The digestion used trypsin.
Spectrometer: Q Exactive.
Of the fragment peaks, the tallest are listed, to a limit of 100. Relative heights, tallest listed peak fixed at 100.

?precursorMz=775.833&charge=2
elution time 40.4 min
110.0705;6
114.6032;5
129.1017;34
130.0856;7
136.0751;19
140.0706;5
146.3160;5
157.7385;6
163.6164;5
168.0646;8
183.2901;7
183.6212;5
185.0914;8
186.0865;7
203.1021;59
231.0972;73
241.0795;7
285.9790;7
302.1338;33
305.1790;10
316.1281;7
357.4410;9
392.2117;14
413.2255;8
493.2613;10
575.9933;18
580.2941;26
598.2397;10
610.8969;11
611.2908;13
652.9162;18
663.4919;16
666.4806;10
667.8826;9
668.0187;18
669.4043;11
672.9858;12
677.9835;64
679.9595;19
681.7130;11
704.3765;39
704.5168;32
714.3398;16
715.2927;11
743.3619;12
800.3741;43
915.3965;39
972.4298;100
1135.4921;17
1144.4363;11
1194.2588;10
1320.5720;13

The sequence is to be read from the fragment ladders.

Neutral precursor mass: 1549.651 Da, from m/z 775.833 at charge 2+.

y series read C-terminus first; origin at water plus a proton (19.018):
y? 305.1790: +286.1612 = an unread stretch
y? 392.2117: +87.0327 = S
y? 493.2613: +101.0496 = T
y? 580.2941: +87.0328 = S
y? 743.3619: +163.0678 = Y
y? 800.3741: +57.0122 = G
y? 915.3965: +115.0224 = possibly D
y? 972.4298: +57.0333 = G
y? 1135.4921: +163.0623 = Y
y? 1320.5720: +185.0799 = possibly A + N, or G + Q
Intact peptide (MH+) less the final y ion: 230.09 = possibly E + T

The b-ion series, read from the N-terminus, with a start of 1.007 (one proton):
b2 231.0972: +230.0899 = possibly E + T, or M + V
b3 302.1338: +71.0366 = A

b 302.1338 plus y 1135.4921 differs from the neutral mass plus two protons by 114.04 = N

So far the sequence reads (230.0899 Da)ANYG(115.0224 Da)GYSTS(286.1612 Da), with masses in place of the unread parts.

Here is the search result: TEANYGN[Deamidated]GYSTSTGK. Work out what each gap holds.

TE accounts for the 230.0899 gap (calc. 230.090).
N[Deamidated] accounts for the 115.0224 gap (calc. 115.027).
TGK accounts for the 286.1612 gap (calc. 286.164).
Calculated mass 1549.653 Da; observed 1549.651 Da.

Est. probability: 98%
Peak identities: 129.1017 y1-H2O, 130.0856 y1-NH3, 136.0751 imm. Y, 186.0865 internal-AN, 203.1021 a2, 231.0972 b2, 302.1338 b3, 305.1790 y3, 392.2117 y4, 493.2613 y5, 580.2941 y6, 743.3619 y7, 800.3741 y8, 915.3965 y9, 972.4298 y10, 1135.4921 y11, 1320.5720 y13